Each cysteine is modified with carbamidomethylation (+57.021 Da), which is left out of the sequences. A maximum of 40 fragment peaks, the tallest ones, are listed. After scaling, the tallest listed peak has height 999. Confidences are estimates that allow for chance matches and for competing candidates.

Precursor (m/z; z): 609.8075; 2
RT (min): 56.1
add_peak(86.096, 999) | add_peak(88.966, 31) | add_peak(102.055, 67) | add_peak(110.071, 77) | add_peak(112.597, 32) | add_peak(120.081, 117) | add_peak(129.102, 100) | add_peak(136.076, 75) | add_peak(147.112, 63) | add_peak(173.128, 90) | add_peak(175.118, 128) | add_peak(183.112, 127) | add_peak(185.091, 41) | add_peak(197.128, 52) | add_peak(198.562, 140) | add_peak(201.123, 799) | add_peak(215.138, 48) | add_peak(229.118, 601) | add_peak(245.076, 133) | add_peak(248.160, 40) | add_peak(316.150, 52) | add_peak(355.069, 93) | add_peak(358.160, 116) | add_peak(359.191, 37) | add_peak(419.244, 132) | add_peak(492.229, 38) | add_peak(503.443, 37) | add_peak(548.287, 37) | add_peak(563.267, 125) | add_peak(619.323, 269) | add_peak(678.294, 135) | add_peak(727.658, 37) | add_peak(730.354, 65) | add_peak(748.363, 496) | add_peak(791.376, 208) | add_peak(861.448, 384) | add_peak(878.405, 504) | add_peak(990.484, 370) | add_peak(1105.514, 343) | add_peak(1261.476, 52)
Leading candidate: IDELEAELMR
Estimated probability: 0.90
Mods: none | Calculated monoisotopic mass: 1217.5962 Da | Bond coverage: 8 of 9 | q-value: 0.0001 | Organism: Schistosoma mansoni | Order not fixed by the main ion series: L8-M9
Peak annotations: imm(L/I) at 86.096; imm(E) at 102.055; y1+ at 175.118; a2+ at 201.123; b2+ at 229.118; int(DE) at 245.076; b3+ at 358.160; y3+ at 419.244; y4+ at 548.287; y5+ at 619.323; y6-H2O+ at 730.354; y6+ at 748.363; y7+ at 861.448; y8+ at 990.484; y9+ at 1105.514

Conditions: Source organism: Schistosoma mansoni. Recorded for this sample: material: esophageal fragment of adult worm; time: adult, 45 days after mouse infection. Digestion of the proteins employed trypsin. For these measurements the instrument was Q Exactive HF.